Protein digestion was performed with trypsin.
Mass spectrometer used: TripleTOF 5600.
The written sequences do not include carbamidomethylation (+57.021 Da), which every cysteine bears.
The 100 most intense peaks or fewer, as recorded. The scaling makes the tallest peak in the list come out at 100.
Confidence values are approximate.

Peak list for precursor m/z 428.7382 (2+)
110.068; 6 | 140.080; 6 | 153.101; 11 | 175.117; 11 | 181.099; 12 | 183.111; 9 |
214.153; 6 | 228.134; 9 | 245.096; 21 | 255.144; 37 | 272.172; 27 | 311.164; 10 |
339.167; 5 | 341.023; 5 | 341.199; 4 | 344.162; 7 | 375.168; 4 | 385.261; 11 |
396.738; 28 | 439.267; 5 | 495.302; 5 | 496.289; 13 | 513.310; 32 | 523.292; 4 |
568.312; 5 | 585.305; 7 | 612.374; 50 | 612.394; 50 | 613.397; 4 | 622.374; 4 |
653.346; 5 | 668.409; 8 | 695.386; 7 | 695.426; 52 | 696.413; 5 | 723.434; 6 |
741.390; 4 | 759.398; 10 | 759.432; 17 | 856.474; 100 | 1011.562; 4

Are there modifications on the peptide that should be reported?
Yes. Modification(s): oxidation on M2.

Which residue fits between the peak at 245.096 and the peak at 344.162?
Spacing 99.066 -> valine (V), residue mass 99.068.

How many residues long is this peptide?
It has 7 residues.

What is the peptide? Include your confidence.
PM(+15.99)VQIPR (confident, 99%)

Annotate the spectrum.
175.12 = y1 | 245.10 = b2 | 255.14 = y2-NH3 | 272.17 = y2 | 344.16 = b3 | 375.17 = M(+15.99)VQ internal | 385.26 = y3 | 396.74 = p-CH4SO 2+ | 495.30 = y4-H2O | 496.29 = y4-NH3 | 513.31 = y4 | 585.31 = b5 | 612.37 = y5 | 759.43 = y6

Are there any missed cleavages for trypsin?
The peptide contains none.

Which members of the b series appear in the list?
b2, b3 and b5.